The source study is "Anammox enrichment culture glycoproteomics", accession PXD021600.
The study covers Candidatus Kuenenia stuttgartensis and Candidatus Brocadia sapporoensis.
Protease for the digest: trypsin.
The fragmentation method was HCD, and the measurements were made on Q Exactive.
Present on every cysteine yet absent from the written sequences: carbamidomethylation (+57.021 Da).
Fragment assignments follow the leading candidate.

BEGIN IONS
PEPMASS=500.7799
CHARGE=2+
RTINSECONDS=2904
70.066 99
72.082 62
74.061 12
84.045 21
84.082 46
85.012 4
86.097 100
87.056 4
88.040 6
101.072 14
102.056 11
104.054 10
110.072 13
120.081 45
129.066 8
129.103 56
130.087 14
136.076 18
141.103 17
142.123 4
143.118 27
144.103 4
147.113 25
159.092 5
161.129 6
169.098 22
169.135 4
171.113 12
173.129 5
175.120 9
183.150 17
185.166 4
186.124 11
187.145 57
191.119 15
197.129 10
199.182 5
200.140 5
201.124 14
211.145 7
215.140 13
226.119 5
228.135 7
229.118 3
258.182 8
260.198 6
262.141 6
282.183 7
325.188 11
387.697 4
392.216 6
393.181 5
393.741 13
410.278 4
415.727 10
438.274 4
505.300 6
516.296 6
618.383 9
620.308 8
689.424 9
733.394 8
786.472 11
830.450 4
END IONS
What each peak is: 147.11 [y1+ +K]; 262.14 [y2+ +D]; 393.18 [y3+ +M]; 620.31 [y5+ +NI]; 733.39 [y6+ +L]; 830.45 [y7+ +P]; 415.73 [y7++]; 171.11 [b2+ +VA]; 129.10 [y1-H2O+]; 130.09 [y1-NH3+]; 143.12 [a2+]; 282.18 [APL internal]; 325.19 [PLN internal]; 438.27 [PLNI internal]; 70.07 [Imm-P]; 72.08 [Imm-V]; 84.08 [Imm-K-NH3]; 86.10 [Imm-L/I]; 87.06 [Imm-N]; 88.04 [Imm-D]; 104.05 [Imm-M]
First choice: VAPLNIMDK 0.99
PTMs: none; Formula: C44H77N11O13S; Monoisotopic mass: 999.5423 Da; Error: +2.9 ppm; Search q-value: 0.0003; Order not fixed by the main ion series: V1-A2, N5-I6
Looks chimeric with: TIPAILSGTK [z=2] - 215.14 [b2+]; 392.22 [y4+]; 505.30 [y5+]; 618.38 [y6+]; 689.42 [y7+]; 786.47 [y8+]